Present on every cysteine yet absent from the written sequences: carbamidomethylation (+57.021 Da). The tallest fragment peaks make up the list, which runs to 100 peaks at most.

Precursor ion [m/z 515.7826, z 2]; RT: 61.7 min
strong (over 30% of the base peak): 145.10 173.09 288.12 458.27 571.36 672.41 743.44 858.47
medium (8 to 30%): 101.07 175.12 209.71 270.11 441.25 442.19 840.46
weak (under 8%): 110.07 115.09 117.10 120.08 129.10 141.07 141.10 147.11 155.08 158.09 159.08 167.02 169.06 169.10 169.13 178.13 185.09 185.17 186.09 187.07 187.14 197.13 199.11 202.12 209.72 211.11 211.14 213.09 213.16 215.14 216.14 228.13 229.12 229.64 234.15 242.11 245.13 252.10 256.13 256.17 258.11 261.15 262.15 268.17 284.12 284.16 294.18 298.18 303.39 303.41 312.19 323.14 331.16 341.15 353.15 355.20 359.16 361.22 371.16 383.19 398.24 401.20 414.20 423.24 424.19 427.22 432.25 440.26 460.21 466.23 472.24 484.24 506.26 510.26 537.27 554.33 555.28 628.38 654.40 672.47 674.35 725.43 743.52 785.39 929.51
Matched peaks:
175.12,y1 +R
262.15,y2 +S
361.22,y3 +V
458.27,y4 +P
571.36,y5 +L
672.41,y6 +T
743.44,y7 +A
858.47,y8 +D
929.51,y9 +A
173.09,b2 +TA
288.12,b3 +D
359.16,b4 +A
460.21,b5 +T
158.09,y1-17
245.13,y2-17
440.26,y4-18
441.25,y4-17
554.33,y5-17
654.40,y6-18
725.43,y7-18
840.46,y8-18
155.08,b2-18
270.11,b3-18
341.15,b4-18
442.19,b5-18
555.28,b6-18
145.10,a2
331.16,a4
159.08,internal AD-28
169.13,internal PV-28
187.07,internal AD
187.14,internal TL-28
197.13,internal PV
211.14,internal LP
215.14,internal TL
258.11,internal ADA
284.16,internal PVS
294.18,internal TLP-18
312.19,internal TLP
401.20,internal DATL
Suggested sequence: TADATLPVSR
Confidence in the match: firm, 99%
Mods: none | Elemental formula: C43H75N13O16 | Mass error: +5.0 ppm | Matched intensity: 80% | Cleavages seen: 9 of 9 | From protein: AT02348p (UQCR-C2, Q9VV75) | Protein positions: 45-54 | Taxon: Drosophila melanogaster

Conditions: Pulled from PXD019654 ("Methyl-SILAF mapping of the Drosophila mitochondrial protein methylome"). Organism: Drosophila melanogaster. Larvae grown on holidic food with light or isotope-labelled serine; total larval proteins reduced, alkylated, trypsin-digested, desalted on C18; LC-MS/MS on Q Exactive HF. Digested with trypsin. Fragmented by HCD.